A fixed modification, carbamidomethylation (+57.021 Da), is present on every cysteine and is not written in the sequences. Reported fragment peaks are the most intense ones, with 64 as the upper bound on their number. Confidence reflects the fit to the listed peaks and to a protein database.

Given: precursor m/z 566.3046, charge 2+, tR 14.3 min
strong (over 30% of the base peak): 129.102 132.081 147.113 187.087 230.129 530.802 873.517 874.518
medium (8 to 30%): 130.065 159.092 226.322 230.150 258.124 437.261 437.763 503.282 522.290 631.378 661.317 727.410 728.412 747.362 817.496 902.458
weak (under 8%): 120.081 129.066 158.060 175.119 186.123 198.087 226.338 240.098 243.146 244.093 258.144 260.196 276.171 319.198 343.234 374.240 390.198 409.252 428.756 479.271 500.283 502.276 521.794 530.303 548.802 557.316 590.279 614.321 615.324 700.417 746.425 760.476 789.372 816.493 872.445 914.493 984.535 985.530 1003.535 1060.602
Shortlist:
1. TKLQAAENEK: highly likely
Modified residues: none
Monoisotopic mass: 1130.5932 Da
Intensity explained: 23%
Protein: Neurabin-1 (Ppp1r9a, O35867)
Protein's organism: Rattus norvegicus
Residues the ladder does not order: T1-K2, A6-E7, N8-E9
Labelled peaks: 129.102 (y1-H2O), 147.113 (y1), 230.150 (b2), 258.144 (y2-H2O), 343.234 (b3), 390.198 (y3), 590.279 (y5), 661.317 (y6), 789.372 (y7), 902.458 (y8)
Probably mixed in: AWGGKKENLK, charge 2, m/z 565.82; its peaks: 258.124 (b2), 260.196 (y2), 374.240 (y3), 503.282 (y4), 631.378 (y5), 816.493 (y7), 873.517 (y8)

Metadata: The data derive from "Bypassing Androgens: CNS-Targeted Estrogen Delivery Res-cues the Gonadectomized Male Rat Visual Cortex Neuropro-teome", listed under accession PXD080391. Sample species: Rattus norvegicus. Sample details: strain: Brown Norway; material: visual cortex. For digestion, trypsin was used. Analysis was carried out on Orbitrap Exploris 480.